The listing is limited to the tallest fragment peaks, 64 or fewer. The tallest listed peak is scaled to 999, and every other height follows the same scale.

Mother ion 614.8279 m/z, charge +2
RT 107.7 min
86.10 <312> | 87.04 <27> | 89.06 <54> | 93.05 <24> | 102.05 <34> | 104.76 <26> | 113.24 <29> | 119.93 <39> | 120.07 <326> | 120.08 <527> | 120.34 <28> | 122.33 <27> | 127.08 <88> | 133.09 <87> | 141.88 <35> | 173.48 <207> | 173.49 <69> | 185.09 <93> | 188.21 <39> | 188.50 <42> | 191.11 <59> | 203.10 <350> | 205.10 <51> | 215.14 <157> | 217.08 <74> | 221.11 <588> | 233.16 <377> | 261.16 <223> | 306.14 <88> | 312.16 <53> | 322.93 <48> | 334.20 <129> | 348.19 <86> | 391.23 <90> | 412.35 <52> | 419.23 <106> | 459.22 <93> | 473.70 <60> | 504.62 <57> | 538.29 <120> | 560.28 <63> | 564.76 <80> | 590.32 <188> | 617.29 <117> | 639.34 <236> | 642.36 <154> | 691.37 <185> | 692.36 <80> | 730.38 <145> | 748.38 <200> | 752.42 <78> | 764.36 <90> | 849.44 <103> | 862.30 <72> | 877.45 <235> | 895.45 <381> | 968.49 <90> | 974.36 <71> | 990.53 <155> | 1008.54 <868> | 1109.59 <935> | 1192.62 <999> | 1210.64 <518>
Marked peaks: y1+ (120.07), y2+ (221.11), y3+ (334.20), y5+ (538.29), y6+ (639.34), y7+ (752.42), y9+ (968.49), b2+ (261.16), b3+ (348.19), b5+ (590.32), b6+ (691.37), b7+ (748.38), b8+ (895.45), b9+ (1008.54), b10+ (1109.59), y1-H2O+ (102.05), y2-H2O+ (203.10), b4-H2O+ (459.22), b7-H2O+ (730.38), b8-H2O+ (877.45), b9-H2O+ (990.53), a2+ (233.16), internal GF (205.10), internal LT (215.14), internal SE (217.08), internal TGF (306.14), internal LTGF (419.23), L/I immonium (86.10), F immonium (120.08)
Peptide candidates:
1. FLSELTGFITT | 99%
Molecular formula: C58H89N11O18 | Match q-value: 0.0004 | Source protein: Endoplasmic reticulum-Golgi intermediate compartment protein 1 (ERGIC1, Q969X5) | Protein's organism: Homo sapiens | Precursor neutral mass: 1227.641 Da

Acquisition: The sample analysed here came from Homo sapiens. Conditions of this sample: run type: fraction series; strain: SK-N-MC expressing HLA-A*02:01; material: cells; health: Ewing sarcoma; treatment: untreated; extract: HLA class I peptides (bb7.2 immunoprecipitation); fraction: 2. The experiment did not involve protease digestion of the sample. Acquisition instrument: Orbitrap Fusion.